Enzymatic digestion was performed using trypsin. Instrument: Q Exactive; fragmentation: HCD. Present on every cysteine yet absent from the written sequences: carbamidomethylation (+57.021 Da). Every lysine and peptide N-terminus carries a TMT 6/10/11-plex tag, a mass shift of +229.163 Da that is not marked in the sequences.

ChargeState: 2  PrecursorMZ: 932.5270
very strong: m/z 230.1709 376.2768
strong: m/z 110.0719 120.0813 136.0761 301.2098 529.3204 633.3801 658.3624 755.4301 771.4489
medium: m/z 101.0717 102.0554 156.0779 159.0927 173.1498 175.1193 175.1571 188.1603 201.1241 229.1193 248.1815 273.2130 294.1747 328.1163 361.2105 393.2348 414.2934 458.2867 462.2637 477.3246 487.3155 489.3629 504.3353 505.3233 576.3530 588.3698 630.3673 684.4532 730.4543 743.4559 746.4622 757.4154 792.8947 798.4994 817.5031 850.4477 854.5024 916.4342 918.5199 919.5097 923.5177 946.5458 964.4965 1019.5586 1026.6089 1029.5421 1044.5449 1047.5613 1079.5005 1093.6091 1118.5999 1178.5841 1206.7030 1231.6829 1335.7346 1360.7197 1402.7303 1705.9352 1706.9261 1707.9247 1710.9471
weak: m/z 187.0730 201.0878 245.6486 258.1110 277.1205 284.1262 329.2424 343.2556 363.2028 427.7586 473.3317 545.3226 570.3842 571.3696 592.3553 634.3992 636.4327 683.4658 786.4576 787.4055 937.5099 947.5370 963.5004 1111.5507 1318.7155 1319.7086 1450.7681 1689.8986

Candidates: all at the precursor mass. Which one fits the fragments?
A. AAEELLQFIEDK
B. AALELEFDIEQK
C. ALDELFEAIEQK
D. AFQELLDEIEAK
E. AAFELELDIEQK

Final answer: C, ALDELFEAIEQK. The counts of b and y ions that match are 2 for A, 8 for B, 20 for C, 3 for D and 8 for E.

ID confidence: 99%
Annotation:
101.07,imm Q
102.06,imm E
120.08,imm F
230.17,whole tag
273.21,a1
301.21,b1
376.28,y1
414.29,b2
487.32,y2-NH3
504.34,y2
529.32,b3
630.37,a4
633.38,y3
658.36,b4
743.46,a5
746.46,y4
771.45,b5
817.50,y5
918.52,b6
923.52,precursor-H2O++
946.55,y6
1029.54,b7-H2O
1047.56,b7
1093.61,y7
1118.60,b8
1206.70,y8
1231.68,b9
1318.72,y9-NH3
1319.71,y9-NH3 iso1
1335.73,y9
1360.72,b10
1450.77,y10